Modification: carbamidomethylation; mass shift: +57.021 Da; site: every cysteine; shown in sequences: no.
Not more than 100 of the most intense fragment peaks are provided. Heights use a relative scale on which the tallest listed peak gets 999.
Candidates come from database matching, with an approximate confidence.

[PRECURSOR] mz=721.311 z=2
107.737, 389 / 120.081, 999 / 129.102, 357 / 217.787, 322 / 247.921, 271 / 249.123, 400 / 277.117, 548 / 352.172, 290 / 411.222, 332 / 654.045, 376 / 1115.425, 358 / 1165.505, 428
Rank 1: FESEEAALEECK, probability 0.60 or something else, probability 0.40
Marked peaks: imm(F) 120.081; y1-H2O 129.102; a2 249.123; b2 277.117; y10 1165.505

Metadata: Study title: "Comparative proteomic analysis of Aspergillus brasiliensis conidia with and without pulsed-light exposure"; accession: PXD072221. The sample comes from Aspergillus brasiliensis CBS 101740. Conditions of this sample: strain: CBS 101740; material: conidia; treatment: pulsed light; dose: 1.24 J/cm2. Enzymatic digestion was performed using trypsin. Run on Q Exactive HF.